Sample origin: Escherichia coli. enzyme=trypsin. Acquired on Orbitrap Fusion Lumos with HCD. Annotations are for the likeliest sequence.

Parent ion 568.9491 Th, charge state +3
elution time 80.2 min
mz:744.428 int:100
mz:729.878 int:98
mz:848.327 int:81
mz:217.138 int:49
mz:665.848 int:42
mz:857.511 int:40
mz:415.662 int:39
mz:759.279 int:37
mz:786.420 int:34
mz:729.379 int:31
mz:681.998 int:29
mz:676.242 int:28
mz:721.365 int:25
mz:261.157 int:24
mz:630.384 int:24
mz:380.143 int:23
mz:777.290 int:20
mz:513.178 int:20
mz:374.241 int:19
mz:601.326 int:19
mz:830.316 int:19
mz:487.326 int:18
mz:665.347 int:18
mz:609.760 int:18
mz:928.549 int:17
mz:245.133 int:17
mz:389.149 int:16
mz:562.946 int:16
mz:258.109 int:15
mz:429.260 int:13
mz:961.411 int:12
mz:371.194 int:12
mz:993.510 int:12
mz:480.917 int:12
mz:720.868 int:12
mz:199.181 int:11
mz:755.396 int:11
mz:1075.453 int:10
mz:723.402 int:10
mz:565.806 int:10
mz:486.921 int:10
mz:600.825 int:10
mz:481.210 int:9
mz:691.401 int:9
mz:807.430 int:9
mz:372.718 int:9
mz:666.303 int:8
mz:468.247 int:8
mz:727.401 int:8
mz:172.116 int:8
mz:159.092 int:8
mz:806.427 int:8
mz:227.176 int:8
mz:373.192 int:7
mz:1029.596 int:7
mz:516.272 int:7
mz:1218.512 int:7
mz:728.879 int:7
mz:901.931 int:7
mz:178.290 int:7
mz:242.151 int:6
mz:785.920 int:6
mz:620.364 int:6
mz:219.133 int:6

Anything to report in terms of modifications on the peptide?
Yes - methylation on E10.

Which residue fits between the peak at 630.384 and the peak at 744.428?
The gap equals 114.044 and corresponds to asparagine (N), which has a residue mass of 114.043.

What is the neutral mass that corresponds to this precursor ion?
Subtract 1.00728 from the m/z and multiply the result by 3: 1703.825 Da.

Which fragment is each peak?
{"y2": 261.157, "y3": 374.241, "y4": 487.326, "y5": 630.384, "y6": 744.428, "y6(2+)": 372.718, "y7": 857.511, "y7(2+)": 429.260, "y8": 928.549, "y9": 1029.596, "b4": 513.178, "b5": 676.242, "b6": 777.290, "b6(2+)": 389.149, "b7": 848.327, "b8": 961.411, "b8(2+)": 481.210, "b9": 1075.453, "b10": 1218.512, "b10(2+)": 609.760, "b11(2+)": 666.303, "y6-17": 727.401, "b6-18": 759.279, "b6-18(2+)": 380.143, "b7-18": 830.316, "b7-18(2+)": 415.662, "precursor-18(3+)": 562.946, "internal LI-28": 199.181, "internal LI": 227.176, "internal NE[Methyl]": 258.109, "internal INE[Methyl]": 371.194}

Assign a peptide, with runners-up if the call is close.
HEDMYTAINE[Methyl]LINK (confidence 0.90)

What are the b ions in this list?
b4, b5, b6, b7, b8, b9, b10 and b11.